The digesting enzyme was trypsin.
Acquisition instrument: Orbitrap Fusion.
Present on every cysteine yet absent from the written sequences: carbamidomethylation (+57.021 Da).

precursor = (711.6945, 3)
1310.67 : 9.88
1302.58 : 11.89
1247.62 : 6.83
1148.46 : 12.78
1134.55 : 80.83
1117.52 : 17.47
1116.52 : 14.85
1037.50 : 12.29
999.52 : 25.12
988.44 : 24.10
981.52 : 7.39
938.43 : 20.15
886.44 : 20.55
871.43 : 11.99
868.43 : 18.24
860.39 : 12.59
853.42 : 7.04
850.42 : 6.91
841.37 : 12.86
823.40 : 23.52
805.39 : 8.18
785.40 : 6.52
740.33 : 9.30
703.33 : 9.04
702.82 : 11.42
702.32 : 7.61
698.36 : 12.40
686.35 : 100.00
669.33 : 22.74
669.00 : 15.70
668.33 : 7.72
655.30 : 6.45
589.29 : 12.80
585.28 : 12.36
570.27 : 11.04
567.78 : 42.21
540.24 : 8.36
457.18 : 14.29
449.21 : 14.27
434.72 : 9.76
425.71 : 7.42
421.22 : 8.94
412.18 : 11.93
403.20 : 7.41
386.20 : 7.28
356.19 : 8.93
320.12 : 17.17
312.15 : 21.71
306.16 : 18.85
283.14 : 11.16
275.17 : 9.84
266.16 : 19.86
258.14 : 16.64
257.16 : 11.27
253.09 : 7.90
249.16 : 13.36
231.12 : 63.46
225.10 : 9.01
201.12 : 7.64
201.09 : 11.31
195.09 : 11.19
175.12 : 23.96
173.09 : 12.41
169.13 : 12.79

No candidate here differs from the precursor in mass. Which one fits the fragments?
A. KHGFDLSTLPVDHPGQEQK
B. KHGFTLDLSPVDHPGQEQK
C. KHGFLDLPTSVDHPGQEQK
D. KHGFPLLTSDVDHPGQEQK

Choice A (KHGFDLSTLPVDHPGQEQK). For the b and y ions, the match counts are 15 for A, 11 for B, 9 for C and 8 for D.

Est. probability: 0.99
What each peak is: 195.09: int(HG); 201.12: int(LS); 225.10: int(DH-28); 253.09: int(DH); 257.16: y2-18; 258.14: y2-17; 266.16: b2; 275.17: y2; 283.14: int(PGQ); 306.16: b3-17; 312.15: int(PVD); 320.12: int(GFD); 386.20: y3-18; 403.20: y7-18^2+; 412.18: int(PGQE); 434.72: b8-18^2+; 449.21: int(PVDH); 457.18: int(HGFD); 540.24: int(PGQEQ); 567.78: y10^2+; 585.28: b5; 589.29: y5; 668.33: y6-18; 669.00: y18^3+; 669.33: y6-17; 686.35: y6; 698.36: b6; 785.40: b7; 805.39: y7-18; 823.40: y7; 868.43: b8-18; 886.44: b8; 938.43: y8; 981.52: b9-18; 999.52: b9; 1037.50: y9; 1117.52: y10-17; 1134.55: y10; 1310.67: b12